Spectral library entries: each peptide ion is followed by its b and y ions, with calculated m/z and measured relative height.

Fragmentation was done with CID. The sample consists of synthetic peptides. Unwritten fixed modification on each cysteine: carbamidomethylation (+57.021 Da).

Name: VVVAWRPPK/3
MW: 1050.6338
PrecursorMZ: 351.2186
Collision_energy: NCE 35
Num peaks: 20
147.113 1 y(1)+
171.113 14 y(3)++
199.144 11 b(2)+
244.166 1 y(2)+
249.163 1 y(4)++
298.213 1 b(3)+
341.218 1 y(3)+
342.203 1 y(5)++
356.219 1 b(6)++
369.250 1 b(4)+
377.722 3 y(6)++
404.745 1 b(7)++
427.256 100 y(7)++
453.271 1 b(8)++
476.790 10 y(8)++
497.319 1 y(4)+
555.329 1 b(5)+
683.399 1 y(5)+
711.430 1 b(6)+
754.436 1 y(6)+

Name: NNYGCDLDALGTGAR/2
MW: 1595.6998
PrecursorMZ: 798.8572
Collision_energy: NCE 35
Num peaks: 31
229.093 4 b(2)+
246.156 2 y(2)+
303.178 14 y(3)+
323.188 1 y(7)++
392.156 26 b(3)+
404.225 15 y(4)+
437.243 1 y(9)++
449.178 7 b(4)+
461.247 100 y(5)+
574.331 30 y(6)+
574.772 30 y(11)++
603.283 2 y(12)++
609.209 7 b(5)+
645.368 40 y(7)+
684.814 62 y(13)++
724.236 15 b(6)+
741.836 22 y(14)++
760.395 57 y(8)+
837.320 7 b(7)+
873.479 28 y(9)+
952.346 22 b(8)+
988.506 38 y(10)+
1023.384 9 b(9)+
1136.468 31 b(10)+
1148.536 24 y(11)+
1193.489 5 b(11)+
1205.558 92 y(12)+
1294.537 7 b(12)+
1351.558 2 b(13)+
1368.621 31 y(13)+
1422.595 4 b(14)+

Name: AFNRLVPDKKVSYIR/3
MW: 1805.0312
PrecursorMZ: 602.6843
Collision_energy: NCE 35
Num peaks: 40
175.119 1 y(1)+
219.113 1 b(2)+
226.137 1 y(3)++
245.132 1 b(4)++
288.203 2 y(2)+
301.674 1 b(5)++
319.187 1 y(5)++
333.156 1 b(3)+
351.208 1 b(6)++
383.235 15 y(6)++
399.735 1 b(7)++
447.282 100 y(7)++
451.266 5 y(3)+
457.248 1 b(8)++
489.257 17 b(4)+
504.795 1 y(8)++
521.296 1 b(9)++
538.298 40 y(4)+
553.322 23 y(9)++
585.343 18 b(10)++
634.877 16 b(11)++
637.367 73 y(5)+
659.398 1 y(11)++
678.393 2 b(12)++
701.409 49 b(6)+
737.449 1 y(12)++
759.925 2 b(13)++
765.462 38 y(6)+
794.470 3 y(13)++
798.462 1 b(7)+
816.467 9 b(14)++
868.004 1 y(14)++
893.557 2 y(7)+
913.489 91 b(8)+
1008.584 1 y(8)+
1041.584 18 b(9)+
1105.636 3 y(9)+
1169.679 1 b(10)+
1204.705 1 y(10)+
1268.747 1 b(11)+

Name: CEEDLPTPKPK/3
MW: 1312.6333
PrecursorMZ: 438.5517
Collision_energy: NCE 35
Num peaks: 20
147.113 3 y(1)+
235.160 17 y(4)++
244.166 10 y(2)+
290.081 23 b(2)+
334.211 58 y(6)++
390.753 69 y(7)++
419.123 35 b(3)+
448.266 6 y(8)++
469.313 100 y(4)+
512.787 39 y(9)++
534.150 99 b(4)+
570.361 20 y(5)+
577.309 8 y(10)++
584.271 16 b(10)++
647.234 48 b(5)+
667.414 22 y(6)+
744.287 5 b(6)+
780.498 1 y(7)+
845.335 2 b(7)+
1070.482 1 b(9)+

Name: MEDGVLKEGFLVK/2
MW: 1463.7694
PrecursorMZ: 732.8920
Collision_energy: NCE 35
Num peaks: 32
246.181 7 y(2)+
261.090 6 b(2)+
359.265 5 y(3)+
376.117 12 b(3)+
387.197 1 b(7)++
410.750 3 y(7)++
433.139 5 b(4)+
467.292 4 y(8)++
506.334 5 y(4)+
516.826 7 y(9)++
532.207 10 b(5)+
545.337 71 y(10)++
553.763 1 b(10)++
563.355 23 y(5)+
602.850 76 y(11)++
610.305 3 b(11)++
645.291 12 b(6)+
659.839 4 b(12)++
667.372 19 y(12)++
692.398 44 y(6)+
773.386 5 b(7)+
820.493 49 y(7)+
902.429 11 b(8)+
933.577 100 y(8)+
959.450 7 b(9)+
1032.645 7 y(9)+
1089.667 20 y(10)+
1106.519 12 b(10)+
1204.694 23 y(11)+
1219.603 23 b(11)+
1318.671 32 b(12)+
1333.736 3 y(12)+

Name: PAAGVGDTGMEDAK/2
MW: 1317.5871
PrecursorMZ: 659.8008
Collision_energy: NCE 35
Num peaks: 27
218.150 2 y(2)+
240.134 3 b(3)+
297.156 4 b(4)+
333.177 1 y(3)+
376.168 1 y(7)++
396.224 7 b(5)+
453.246 2 b(6)+
462.192 1 y(9)++
462.219 1 y(4)+
511.727 2 y(10)++
540.237 2 y(11)++
568.273 6 b(7)+
575.756 5 y(12)++
650.281 100 y(6)+
669.320 1 b(8)+
726.342 1 b(9)+
751.329 7 y(7)+
857.382 1 b(10)+
866.356 4 y(8)+
923.378 26 y(9)+
986.425 2 b(11)+
1022.446 3 y(10)+
1079.467 6 y(11)+
1101.452 6 b(12)+
1150.505 9 y(12)+
1172.489 2 b(13)+
1221.542 2 y(13)+

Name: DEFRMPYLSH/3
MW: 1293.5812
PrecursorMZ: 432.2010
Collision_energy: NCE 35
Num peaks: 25
156.077 13 y(1)+
178.600 1 y(3)++
243.109 3 y(2)+
245.077 20 b(2)+
274.627 2 b(4)++
308.658 14 y(5)++
340.147 6 b(5)++
356.193 9 y(3)+
374.178 3 y(6)++
388.673 5 b(6)++
392.145 3 b(3)+
452.229 13 y(7)++
470.205 3 b(7)++
519.256 7 y(4)+
525.763 100 y(8)++
526.747 69 b(8)++
548.246 6 b(4)+
570.263 6 b(9)++
590.284 2 y(9)++
616.309 13 y(5)+
679.287 7 b(5)+
747.349 1 y(6)+
776.340 1 b(6)+
939.403 1 b(7)+
1052.487 1 b(8)+

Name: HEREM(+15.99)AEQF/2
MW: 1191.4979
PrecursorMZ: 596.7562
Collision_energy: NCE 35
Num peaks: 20
267.109 3 b(2)+
294.145 6 y(2)+
350.148 1 b(5)++
385.666 2 b(6)++
423.187 2 y(3)+
423.210 2 b(3)+
450.187 11 b(7)++
463.705 1 y(7)++
494.225 1 y(4)+
514.217 100 b(8)++
528.227 1 y(8)++
552.253 2 b(4)+
641.260 1 y(5)+
699.288 4 b(5)+
770.303 6 y(6)+
770.325 6 b(6)+
899.368 18 b(7)+
926.404 7 y(7)+
1027.426 2 b(8)+
1055.446 5 y(8)+

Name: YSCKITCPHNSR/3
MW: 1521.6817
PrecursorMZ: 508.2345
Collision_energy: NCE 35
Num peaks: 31
175.119 3 y(1)+
251.103 10 b(2)+
257.130 11 y(4)++
262.151 11 y(2)+
270.118 1 b(4)++
305.656 30 y(5)++
326.660 1 b(5)++
376.194 29 y(3)+
377.184 8 b(6)++
385.672 21 y(6)++
411.133 7 b(3)+
436.196 33 y(7)++
457.199 29 b(7)++
492.738 40 y(8)++
513.253 6 y(4)+
539.228 7 b(4)+
556.785 57 y(9)++
574.255 8 b(9)++
610.306 80 y(5)+
631.276 4 b(10)++
636.800 100 y(10)++
652.312 9 b(5)+
674.792 5 b(11)++
680.316 36 y(11)++
753.360 10 b(6)+
770.336 12 y(6)+
871.384 12 y(7)+
913.391 10 b(7)+
984.468 7 y(8)+
1010.443 1 b(8)+
1112.563 1 y(9)+

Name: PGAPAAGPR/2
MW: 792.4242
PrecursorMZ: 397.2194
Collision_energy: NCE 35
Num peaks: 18
155.081 30 b(2)+
175.119 1 y(1)+
226.119 45 b(3)+
236.137 1 y(5)++
272.172 1 y(2)+
284.664 17 y(6)++
320.182 9 y(7)++
323.171 3 b(4)+
329.193 8 y(3)+
348.693 1 y(8)++
400.230 1 y(4)+
465.246 6 b(6)+
471.267 5 y(5)+
522.267 1 b(7)+
568.320 100 y(6)+
619.320 1 b(8)+
639.357 16 y(7)+
696.379 22 y(8)+